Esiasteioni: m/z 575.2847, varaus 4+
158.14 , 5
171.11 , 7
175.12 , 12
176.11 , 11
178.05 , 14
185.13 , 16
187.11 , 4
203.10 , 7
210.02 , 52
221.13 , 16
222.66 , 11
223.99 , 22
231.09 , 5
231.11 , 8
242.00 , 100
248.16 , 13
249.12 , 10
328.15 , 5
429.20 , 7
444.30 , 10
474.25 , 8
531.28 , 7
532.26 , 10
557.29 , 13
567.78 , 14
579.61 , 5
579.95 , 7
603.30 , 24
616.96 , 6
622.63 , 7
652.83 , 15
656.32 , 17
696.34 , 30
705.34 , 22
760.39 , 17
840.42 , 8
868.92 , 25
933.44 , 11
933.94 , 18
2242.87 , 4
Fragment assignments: internal VA (171.11), y_1 (175.12), b_2 (185.13), internal SV (187.11), internal TE-CO (203.10), internal FT-CO (221.13), y_3^2 (222.66), internal TE (231.09), internal FT-H2O (231.11), internal FT (249.12), y_3 (444.30), y_9^2 (532.26), y_10^2 (567.78), y_16^3 (579.61), y_16^3 M+1 (579.95), y_11^2 (603.30), y_17^3 (622.63), y_12^2 (652.83), y_18^3 (656.32), y_13^2 (696.34), y_19^3 (705.34), y_14^2 (760.39), y_15^2 (840.42), y_16^2 (868.92), y_17^2 (933.44), y_17^2 M+1 (933.94)
Likeliest peptide: AIFTEGC[Carbamidomethyl]KSVAAGMNAMDLRR 0.99
PTMs: carbamidomethylation on C7; Formula: C95H160N30O30S3; Monoisotopic mass: 2297.1079 Da; Explained intensity: 56%; Backbone bonds with an ion: 13 of 20; Order not shown by the fragments: A1-I2, G13-D18, L19-R20

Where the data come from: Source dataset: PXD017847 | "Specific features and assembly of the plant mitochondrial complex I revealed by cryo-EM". The biological source of the sample is Brassica oleracea var. botrytis. Instrument = Q Exactive.